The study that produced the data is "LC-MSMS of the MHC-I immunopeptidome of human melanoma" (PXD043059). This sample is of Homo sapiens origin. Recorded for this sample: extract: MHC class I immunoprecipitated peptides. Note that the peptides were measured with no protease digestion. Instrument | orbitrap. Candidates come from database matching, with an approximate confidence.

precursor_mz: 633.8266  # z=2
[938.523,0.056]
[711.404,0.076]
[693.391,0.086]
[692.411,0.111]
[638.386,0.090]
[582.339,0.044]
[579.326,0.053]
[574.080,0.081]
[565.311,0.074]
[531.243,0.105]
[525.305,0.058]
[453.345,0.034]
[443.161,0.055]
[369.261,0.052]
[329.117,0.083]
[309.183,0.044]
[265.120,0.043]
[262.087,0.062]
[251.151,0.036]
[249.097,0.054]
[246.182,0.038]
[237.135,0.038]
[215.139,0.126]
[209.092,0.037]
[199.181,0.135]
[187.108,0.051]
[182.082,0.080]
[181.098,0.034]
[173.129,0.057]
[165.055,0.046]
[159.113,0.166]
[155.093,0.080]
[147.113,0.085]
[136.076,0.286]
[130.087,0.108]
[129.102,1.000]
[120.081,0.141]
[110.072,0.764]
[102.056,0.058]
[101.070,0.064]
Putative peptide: SVKGPELINM(+15.99)Y [80%]; alternatively SVKGPELLNM(+15.99)Y [15%]
I/L variants: identical fragment masses.
Labelled peaks for the first candidate:
* 136.076 = immonium Y
* 159.113 = a2
* 693.391 = b7-18
* 329.117 = y2
* 182.082 = y1
* 711.404 = b7
* 102.056 = immonium E
* 443.161 = y3
* 187.108 = b2
* 265.120 = y2-64